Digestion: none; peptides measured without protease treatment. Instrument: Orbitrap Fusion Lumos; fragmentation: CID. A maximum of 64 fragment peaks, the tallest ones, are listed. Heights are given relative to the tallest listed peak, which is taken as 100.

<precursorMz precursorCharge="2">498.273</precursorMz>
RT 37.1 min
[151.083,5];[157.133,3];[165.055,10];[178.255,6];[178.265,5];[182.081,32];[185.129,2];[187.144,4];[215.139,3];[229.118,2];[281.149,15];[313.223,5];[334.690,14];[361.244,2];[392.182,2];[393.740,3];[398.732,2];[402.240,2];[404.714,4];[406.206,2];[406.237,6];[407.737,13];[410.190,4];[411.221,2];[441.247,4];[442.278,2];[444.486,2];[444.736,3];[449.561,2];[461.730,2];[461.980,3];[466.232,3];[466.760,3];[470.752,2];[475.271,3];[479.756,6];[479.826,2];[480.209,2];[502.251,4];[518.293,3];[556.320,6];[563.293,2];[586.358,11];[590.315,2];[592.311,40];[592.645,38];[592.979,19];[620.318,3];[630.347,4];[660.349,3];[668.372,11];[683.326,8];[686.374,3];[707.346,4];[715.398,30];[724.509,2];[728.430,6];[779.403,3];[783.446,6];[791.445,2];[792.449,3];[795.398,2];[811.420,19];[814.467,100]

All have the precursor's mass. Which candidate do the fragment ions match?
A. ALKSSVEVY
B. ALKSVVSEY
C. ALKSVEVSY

Candidate A.

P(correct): 0.99
Matched peaks: 182.081 [y1] | 281.149 [y2] | 410.190 [y3] | 683.326 [y6] | 811.420 [y7] | 185.129 [b2] | 313.223 [b3] | 586.358 [b6] | 715.398 [b7] | 814.467 [b8] | 407.737 [b8++] | 392.182 [y3-H2O] | 398.732 [b8-H2O++] | 157.133 [a2] | 229.118 [internal VE]